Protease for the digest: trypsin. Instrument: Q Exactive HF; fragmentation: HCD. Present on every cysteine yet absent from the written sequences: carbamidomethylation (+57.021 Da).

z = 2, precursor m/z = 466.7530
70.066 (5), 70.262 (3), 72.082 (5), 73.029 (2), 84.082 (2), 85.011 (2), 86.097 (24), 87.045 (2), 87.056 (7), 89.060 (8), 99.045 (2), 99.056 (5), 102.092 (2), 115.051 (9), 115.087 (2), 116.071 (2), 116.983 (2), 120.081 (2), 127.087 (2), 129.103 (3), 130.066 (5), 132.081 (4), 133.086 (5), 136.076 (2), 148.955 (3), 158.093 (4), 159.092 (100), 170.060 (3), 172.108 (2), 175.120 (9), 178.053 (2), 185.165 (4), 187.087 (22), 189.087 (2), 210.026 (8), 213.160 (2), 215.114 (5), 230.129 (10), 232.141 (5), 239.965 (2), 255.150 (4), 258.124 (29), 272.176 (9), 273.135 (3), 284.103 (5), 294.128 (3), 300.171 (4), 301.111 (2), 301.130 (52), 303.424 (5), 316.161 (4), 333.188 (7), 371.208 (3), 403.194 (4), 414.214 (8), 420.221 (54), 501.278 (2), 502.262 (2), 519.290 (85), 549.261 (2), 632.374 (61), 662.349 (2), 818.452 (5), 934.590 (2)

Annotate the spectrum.
175.12: y(1) | 232.14: y(2) | 333.19: y(3) | 420.22: y(4) | 519.29: y(5) | 632.37: y(6) | 818.45: y(7) | 115.05: b(1) | 301.13: b(2) | 414.21: b(3) | 158.09: y(1)-NH3 | 215.11: y(2)-NH3 | 316.16: y(3)-NH3 | 403.19: y(4)-NH3 | 501.28: y(5)-H2O | 502.26: y(5)-NH3 | 87.06: a(1) | 273.14: a(2) | 185.17: LV-CO internal | 189.09: ST internal | 213.16: LV internal | 272.18: WL-CO internal | 300.17: WL internal | 72.08: imm(V) | 86.10: imm(L/I) | 159.09: imm(W)

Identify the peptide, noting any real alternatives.
[Carbamyl]-AWLVSTGR
Match probability: 0.85
Could also be: none